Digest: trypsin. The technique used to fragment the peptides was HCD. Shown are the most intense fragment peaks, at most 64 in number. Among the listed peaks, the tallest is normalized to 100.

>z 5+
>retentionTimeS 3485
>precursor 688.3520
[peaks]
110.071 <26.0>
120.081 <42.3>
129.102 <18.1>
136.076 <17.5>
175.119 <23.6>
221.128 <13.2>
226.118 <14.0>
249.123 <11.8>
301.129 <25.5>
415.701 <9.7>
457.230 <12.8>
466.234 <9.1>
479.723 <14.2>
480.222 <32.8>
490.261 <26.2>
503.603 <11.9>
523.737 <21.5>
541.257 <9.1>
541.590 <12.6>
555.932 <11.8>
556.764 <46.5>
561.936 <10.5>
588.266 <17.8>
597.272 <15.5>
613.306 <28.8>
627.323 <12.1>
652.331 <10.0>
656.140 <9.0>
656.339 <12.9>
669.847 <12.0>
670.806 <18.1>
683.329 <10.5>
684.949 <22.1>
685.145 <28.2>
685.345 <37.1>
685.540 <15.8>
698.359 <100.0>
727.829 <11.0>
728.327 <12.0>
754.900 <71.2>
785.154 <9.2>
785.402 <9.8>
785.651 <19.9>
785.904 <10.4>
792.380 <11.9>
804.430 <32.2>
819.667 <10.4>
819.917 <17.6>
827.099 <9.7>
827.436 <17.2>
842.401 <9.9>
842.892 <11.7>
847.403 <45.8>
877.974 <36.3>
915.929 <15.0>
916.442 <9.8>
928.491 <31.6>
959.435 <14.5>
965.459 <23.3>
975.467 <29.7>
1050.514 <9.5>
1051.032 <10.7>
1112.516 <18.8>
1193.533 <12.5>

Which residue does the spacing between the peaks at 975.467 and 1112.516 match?
Here the gap is 137.049, a match for histidine (H) with its residue mass of 137.059.

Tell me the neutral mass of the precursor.
With 1.00728 as the proton mass, (m/z − 1.00728) × 5 = 3436.724 Da.

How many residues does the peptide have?
Peptide length = 28 residues.

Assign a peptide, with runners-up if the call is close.
YHRPEFESFFNKTFVLGLLHQGYHSLDR [very strong]

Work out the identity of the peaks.
110.071: H immonium, 120.081: F immonium, 136.076: Y immonium, 175.119: y1, 221.128: internal TF-CO, 249.123: internal TF, 301.129: b2, 415.701: b6²⁺, 457.230: b3, 479.723: y8-NH3²⁺, 480.222: b7²⁺, 490.261: y4, 503.603: y13³⁺, 523.737: b8²⁺, 556.764: y9²⁺, 561.936: b13³⁺, 588.266: b9-H2O²⁺, 597.272: b9²⁺, 613.306: y10²⁺, 627.323: y5, 669.847: y11²⁺, 670.806: b10²⁺, 683.329: b5, 684.949: p-NH3⁵⁺, 685.145: p-NH3⁵⁺ 13C, 685.345: p-NH3⁵⁺ 13C2, 685.540: p-NH3⁵⁺ 13C3, 698.359: y12²⁺, 727.829: b11²⁺, 728.327: b11²⁺ 13C, 754.900: y13²⁺, 804.430: y14²⁺, 827.099: y21³⁺, 827.436: y21³⁺ 13C, 842.401: b13²⁺, 847.403: y7, 877.974: y15²⁺, 915.929: b14²⁺, 928.491: y16²⁺, 959.435: b7, 965.459: b15²⁺, 975.467: y8, 1050.514: b17²⁺, 1112.516: y9, 1193.533: b9

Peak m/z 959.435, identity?
m/z 959.435 is labelled b7, which refers to the first 7 residues (YHRPEFE), charge 1+.

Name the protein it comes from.
Ubiquitin carboxyl-terminal hydrolase 38 (USP38, Q8NB14), residues 71 to 98.

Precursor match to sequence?
Error +3.8 ppm vs. calculated m/z 688.3494.